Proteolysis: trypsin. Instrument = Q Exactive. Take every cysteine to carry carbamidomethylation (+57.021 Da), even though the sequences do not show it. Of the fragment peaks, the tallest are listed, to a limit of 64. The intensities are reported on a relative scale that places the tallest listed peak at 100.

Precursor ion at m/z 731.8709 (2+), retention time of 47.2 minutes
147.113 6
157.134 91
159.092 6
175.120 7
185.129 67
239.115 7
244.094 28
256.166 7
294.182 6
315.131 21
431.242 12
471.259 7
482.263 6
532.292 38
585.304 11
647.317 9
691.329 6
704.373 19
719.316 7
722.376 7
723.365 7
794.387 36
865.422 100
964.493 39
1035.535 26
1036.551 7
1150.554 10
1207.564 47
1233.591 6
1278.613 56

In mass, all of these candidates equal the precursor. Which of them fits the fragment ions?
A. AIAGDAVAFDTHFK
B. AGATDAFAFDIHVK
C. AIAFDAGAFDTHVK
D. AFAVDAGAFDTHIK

The answer is AIAGDAVAFDTHFK, option A. Totals of matched b and y ions: 14 for A, 1 for B, 5 for C and 1 for D.

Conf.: 99%
Ions assigned:
y1	147.113
y2	294.182
y3	431.242
y4	532.292
y5	647.317
y6	794.387
y7	865.422
y8	964.493
y9	1035.535
y10	1150.554
y11	1207.564
y12	1278.613
b2	185.129
b3	256.166
a2	157.134
p-NH3++	723.365
internal-TH	239.115
internal-AGD	244.094
internal-AGDA	315.131